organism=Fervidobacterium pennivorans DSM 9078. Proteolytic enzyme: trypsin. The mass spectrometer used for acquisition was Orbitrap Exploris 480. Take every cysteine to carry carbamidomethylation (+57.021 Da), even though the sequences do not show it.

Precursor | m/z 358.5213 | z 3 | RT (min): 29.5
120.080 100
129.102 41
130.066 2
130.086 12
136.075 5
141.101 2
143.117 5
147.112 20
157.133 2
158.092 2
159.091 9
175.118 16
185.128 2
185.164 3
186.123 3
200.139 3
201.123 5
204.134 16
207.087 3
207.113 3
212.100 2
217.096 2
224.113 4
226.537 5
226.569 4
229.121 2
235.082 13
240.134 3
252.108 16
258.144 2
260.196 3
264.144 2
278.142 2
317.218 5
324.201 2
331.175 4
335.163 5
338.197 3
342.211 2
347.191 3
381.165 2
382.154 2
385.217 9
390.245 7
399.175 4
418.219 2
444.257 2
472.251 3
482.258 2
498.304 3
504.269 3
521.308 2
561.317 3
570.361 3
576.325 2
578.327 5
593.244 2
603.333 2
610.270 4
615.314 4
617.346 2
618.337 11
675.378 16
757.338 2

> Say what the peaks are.
m/z 120.080: imm. F
m/z 129.102: y1-18
m/z 147.112: y1
m/z 252.108: NH internal
m/z 675.378: y7
m/z 204.134: y2
m/z 130.086: y1-17
m/z 578.327: y6
m/z 317.218: y3
m/z 224.113: NH-28 internal
m/z 399.175: b3
m/z 610.270: b6
m/z 338.197: y7^2
m/z 186.123: y2-18
m/z 472.251: PGGFI internal
m/z 212.100: PGG internal
m/z 593.244: b6-17
m/z 757.338: b7
m/z 382.154: b3-17
m/z 521.308: y5
m/z 381.165: b3-18

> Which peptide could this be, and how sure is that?
FNHPGGFIGK (confidence 0.99)

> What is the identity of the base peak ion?
Assignment for m/z 120.080: imm. F, i.e. the immonium ion of phenylalanine.

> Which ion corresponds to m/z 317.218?
The peak at m/z 317.218 comes from y3, that is, the last 3 residues (IGK), charge 1+.